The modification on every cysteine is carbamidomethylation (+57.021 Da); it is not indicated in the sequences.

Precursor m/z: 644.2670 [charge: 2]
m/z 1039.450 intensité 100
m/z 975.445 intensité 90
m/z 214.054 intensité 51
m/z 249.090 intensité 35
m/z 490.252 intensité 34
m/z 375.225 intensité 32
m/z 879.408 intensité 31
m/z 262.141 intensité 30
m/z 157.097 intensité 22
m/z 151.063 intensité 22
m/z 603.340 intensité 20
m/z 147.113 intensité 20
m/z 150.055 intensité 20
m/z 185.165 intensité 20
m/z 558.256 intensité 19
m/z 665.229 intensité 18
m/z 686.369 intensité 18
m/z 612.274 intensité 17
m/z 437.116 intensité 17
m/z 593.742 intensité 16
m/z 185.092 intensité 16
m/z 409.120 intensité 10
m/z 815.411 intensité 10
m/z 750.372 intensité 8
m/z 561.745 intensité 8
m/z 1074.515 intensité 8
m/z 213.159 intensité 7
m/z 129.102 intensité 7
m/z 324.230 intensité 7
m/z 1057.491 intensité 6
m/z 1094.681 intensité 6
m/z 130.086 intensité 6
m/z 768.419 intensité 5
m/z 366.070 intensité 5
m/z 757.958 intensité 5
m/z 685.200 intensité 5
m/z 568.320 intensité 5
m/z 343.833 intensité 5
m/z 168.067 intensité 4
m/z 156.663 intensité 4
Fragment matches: y1 (147.11), y2 (262.14), y3 (375.23), y4 (490.25), y5 (603.34), y6 (750.37), y7 (879.41), y8 (1039.45), y9++ (593.74), b2 (249.09), b3 (409.12), b5 (685.20), y1-H2O (129.10), y1-NH3 (130.09), y6-CH4SO (686.37), y7-CH4SO (815.41), y8-CH4SO (975.45), y9-CH4SO++ (561.75), b2-CH4SO (185.09), internal M(ox)CE (437.12)
Possible sequences:
#1 TM(ox)CEM(ox)LDLDK	confident
Theoretical neutral mass: 1286.5193 Da
Matched intensity: 67%
Bond coverage: 9 of 9
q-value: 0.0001
Order taken from the database: none

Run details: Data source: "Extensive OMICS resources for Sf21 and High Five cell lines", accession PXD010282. Species listed for the study: Spodoptera frugiperda and Trichoplusia ni. Experimental condition: strain: High Five; material: cells; extract: tryptic peptides, high pH reversed-phase prefractionated; method: MaxQuant Andromeda peak list, HCD FTMS. Digestion enzyme: trypsin. Charge deconvolution was applied to those fragments whose charge was readable.